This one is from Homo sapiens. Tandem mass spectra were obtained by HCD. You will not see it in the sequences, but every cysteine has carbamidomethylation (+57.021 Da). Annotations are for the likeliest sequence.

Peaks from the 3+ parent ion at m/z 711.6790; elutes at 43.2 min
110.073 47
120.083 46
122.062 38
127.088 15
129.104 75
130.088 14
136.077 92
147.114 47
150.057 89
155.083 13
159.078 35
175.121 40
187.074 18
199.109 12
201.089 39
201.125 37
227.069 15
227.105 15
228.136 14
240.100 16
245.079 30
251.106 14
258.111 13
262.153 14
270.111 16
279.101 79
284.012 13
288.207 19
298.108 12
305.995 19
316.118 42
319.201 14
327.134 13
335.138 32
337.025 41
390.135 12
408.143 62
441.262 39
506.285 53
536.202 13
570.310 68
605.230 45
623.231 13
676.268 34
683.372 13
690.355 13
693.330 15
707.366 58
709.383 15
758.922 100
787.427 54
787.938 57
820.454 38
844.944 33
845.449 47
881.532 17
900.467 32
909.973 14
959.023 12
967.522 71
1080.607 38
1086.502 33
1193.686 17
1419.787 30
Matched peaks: y1 (147.114) | y3 (319.201) | y6 (570.310) | y7 (707.366) | y8 (820.454) | y9 (967.522) | y10 (1080.607) | y11 (1193.686) | y13 (1419.787) | y14^2+ (758.922) | y15^2+ (787.427) | y16^2+ (844.944) | b2 (245.079) | b3 (316.118) | y1-H2O (129.104) | y1-NH3 (130.088) | y2-NH3 (201.125) | y17-H2O^2+ (900.467) | b2-H2O (227.069) | b3-H2O (298.108) | internal-DGP (270.111) | Imm-H (110.073) | Imm-F (120.083) | y16^2+ isotope (845.449)
Candidate sequences:
#1 EDAEDGPPELLFIHGGHTAK, 90%
PTMs: none; Chemical formula: C94H141N25O32; Mass error: -1.1 ppm; Bonds covered: 14 of 19; Precursor neutral mass: 2132.015 Da